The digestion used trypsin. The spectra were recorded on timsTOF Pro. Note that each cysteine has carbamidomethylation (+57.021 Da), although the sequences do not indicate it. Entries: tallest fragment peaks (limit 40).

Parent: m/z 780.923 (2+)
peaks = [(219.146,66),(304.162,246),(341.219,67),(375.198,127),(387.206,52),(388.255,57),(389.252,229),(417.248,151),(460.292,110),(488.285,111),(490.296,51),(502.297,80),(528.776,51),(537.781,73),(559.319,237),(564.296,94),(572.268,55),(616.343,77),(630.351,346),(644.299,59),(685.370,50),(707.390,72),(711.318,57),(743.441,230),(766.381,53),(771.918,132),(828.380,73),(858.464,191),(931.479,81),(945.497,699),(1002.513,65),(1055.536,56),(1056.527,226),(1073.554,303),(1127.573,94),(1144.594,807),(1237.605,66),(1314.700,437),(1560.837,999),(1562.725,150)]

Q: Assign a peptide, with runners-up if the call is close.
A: FVGIAQSDLAGNAAVK (confident)

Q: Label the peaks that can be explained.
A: a2 (219.15) | b3 (304.16) | VGIA internal (341.22) | y4 (388.26) | a4 (389.25) | b4 (417.25) | a5 (460.29) | b5 (488.29) | y5 (502.30) | y11-NH3++ (528.78) | y6 (559.32) | b6 (616.34) | y7 (630.35) | b7-H2O (685.37) | y15++ (707.39) | y8 (743.44) | parent-H2O++ (771.92) | y9 (858.46) | b9 (931.48) | y10 (945.50) | b10 (1002.51) | y11-H2O (1055.54) | y11-NH3 (1056.53) | y11 (1073.55) | y12-NH3 (1127.57) | y12 (1144.59) | y14 (1314.70) | parent (1560.84)

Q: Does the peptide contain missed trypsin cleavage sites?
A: Missed sites: 0.

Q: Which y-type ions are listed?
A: y4, y5, y6, y7, y8, y9, y10, y11, y12, y14 and y15.

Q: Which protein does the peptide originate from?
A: Myoglobin (M4QSG1, Cyprinus carpio), residues 43 to 58; the same sequence is also encoded elsewhere (other genes: 1).